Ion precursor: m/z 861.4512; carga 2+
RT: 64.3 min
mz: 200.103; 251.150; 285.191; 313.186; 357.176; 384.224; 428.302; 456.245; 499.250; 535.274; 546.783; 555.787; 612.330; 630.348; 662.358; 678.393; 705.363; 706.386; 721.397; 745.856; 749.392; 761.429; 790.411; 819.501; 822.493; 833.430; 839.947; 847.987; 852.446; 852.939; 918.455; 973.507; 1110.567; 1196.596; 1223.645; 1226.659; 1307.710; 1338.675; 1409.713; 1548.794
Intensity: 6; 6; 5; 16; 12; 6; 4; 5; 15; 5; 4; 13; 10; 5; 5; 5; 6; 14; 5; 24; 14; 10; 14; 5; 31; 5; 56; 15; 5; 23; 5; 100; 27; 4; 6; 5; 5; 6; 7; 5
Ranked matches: {"[Carbamyl]-VGLADLHPDVFATAPR": "almost certain"}
Modifications: carbamylation on the N-terminus
Chemical formula: C77H120N22O23
Calculated mass: 1720.8897 Da
Error: -1.1 ppm
Bond coverage: 9 of 15
Protein: Large ribosomal subunit protein uL4m (MRPL4, Q9BYD3)
Protein positions: 77-92
Protein's organism: Homo sapiens
Order not fixed by the main ion series: P8-D9, F11-R16
Fragment matches: 200.10: b2 | 251.15: LH internal | 285.19: a3 | 313.19: b3 | 357.18: GLAD internal | 384.22: b4 | 499.25: b5 | 546.78: y10-H2O++ | 555.79: y10++ | 612.33: b6 | 662.36: y6 | 705.36: y13++ | 721.40: a7 | 749.39: b7 | 761.43: y7 | 790.41: y15++ | 852.45: parent-H2O++ | 852.94: parent-NH3++ | 973.51: y9 | 1110.57: y10 | 1223.65: y11 | 1338.68: y12 | 1409.71: y13

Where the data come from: Sample species: Homo sapiens. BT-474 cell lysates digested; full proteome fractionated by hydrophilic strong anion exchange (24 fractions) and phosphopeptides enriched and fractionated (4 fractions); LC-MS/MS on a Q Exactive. The sample: strain: BT-474; material: cultured breast cancer cells; extract: full proteome, hydrophilic strong anion exchange fractionation; fraction: 9. Cleavage enzyme: trypsin. Fragmentation mode: HCD.